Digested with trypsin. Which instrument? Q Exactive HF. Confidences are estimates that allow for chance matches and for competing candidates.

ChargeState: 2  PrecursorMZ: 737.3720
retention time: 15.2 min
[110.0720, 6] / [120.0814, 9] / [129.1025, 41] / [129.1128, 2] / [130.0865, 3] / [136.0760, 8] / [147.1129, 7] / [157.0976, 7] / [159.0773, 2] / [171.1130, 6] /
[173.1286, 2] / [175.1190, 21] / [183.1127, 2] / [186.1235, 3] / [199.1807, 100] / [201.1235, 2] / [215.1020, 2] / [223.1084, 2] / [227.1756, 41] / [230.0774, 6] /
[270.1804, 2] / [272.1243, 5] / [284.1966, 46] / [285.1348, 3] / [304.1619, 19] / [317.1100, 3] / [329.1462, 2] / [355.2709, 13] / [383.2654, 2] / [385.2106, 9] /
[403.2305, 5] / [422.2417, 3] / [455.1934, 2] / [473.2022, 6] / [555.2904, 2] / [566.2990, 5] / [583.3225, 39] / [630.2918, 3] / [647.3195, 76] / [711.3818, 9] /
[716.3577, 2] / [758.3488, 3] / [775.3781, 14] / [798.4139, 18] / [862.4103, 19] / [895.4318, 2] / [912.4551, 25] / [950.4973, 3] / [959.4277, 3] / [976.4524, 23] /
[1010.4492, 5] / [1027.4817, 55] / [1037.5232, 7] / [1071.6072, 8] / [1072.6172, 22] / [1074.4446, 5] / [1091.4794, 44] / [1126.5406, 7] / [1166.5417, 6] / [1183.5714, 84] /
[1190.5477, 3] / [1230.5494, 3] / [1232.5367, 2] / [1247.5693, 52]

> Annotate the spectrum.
{"y1 +R": 175.12, "y2 +E": 304.16, "y3 +V": 403.23, "y5 +PM(ox)": 647.32, "y6 +Q": 775.38, "y7 +S": 862.41, "y8 +N": 976.45, "y9 +D": 1091.48, "y10 +V": 1190.55, "y11 +G": 1247.57, "b2 +II": 227.18, "b3 +G": 284.20, "b4 +V": 383.27, "y5-CH4SO": 583.32, "y5-NH3": 630.29, "y6-CH4SO": 711.38, "y6-NH3": 758.35, "y7-CH4SO": 798.41, "y8-CH4SO": 912.46, "y8-NH3": 959.43, "y9-CH4SO": 1027.48, "y9-NH3": 1074.44, "y11-CH4SO": 1183.57, "y11-NH3": 1230.55, "a2": 199.18, "a4": 355.27, "internal-GV-CO": 129.10, "internal-GV": 157.10, "internal-IG": 171.11, "internal-VD": 215.10, "internal-DN": 230.08, "internal-IGV": 270.18, "internal-GVD": 272.12, "internal-DNS": 317.11, "internal-VDN": 329.15, "internal-IGVD": 385.21, "imm R": 129.11}

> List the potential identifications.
{"IIGVDNSQPM(ox)VER": "99%"}

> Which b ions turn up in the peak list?
b2, b3 and b4.

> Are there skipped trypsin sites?
Count: 0.

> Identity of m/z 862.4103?
The peak at m/z 862.4103 is assigned to y7, which represents the last 7 residues (SQPMVER), charge 1+.

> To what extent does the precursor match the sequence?
Computed m/z 737.3719, giving +0.1 ppm error.